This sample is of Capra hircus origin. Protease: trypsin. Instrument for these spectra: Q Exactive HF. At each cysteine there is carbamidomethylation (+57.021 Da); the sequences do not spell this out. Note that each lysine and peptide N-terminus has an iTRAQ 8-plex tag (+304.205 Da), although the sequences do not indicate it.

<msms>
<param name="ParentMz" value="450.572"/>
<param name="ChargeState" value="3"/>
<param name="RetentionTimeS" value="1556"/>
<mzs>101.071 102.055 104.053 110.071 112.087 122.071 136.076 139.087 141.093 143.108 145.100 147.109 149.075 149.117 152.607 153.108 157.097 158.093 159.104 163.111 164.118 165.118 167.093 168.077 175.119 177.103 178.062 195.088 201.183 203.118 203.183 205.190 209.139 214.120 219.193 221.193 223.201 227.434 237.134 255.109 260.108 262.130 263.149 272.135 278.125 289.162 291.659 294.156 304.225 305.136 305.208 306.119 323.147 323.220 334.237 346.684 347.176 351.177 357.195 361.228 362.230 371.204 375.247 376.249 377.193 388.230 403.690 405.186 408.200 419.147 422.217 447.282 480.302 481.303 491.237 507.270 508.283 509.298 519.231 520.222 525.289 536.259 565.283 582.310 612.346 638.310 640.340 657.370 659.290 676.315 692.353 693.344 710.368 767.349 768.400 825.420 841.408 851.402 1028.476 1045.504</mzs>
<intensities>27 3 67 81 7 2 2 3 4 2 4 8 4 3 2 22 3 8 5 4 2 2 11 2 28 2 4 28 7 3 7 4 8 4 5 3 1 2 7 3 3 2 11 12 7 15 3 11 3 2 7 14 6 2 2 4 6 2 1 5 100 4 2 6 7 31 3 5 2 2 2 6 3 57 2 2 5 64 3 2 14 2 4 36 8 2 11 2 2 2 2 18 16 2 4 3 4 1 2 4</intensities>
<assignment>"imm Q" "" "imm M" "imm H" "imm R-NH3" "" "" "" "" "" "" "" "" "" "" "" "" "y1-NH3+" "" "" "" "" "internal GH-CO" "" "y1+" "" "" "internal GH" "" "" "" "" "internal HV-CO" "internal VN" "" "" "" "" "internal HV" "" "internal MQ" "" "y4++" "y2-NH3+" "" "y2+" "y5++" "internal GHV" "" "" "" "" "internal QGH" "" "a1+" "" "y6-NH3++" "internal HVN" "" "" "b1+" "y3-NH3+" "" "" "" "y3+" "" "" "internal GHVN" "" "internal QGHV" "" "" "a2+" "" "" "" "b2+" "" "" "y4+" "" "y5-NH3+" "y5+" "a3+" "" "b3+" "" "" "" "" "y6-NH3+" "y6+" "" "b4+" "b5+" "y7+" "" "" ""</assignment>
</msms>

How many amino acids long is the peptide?
9 amino acid residues.

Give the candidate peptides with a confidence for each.
GFMQGHVNR, near certain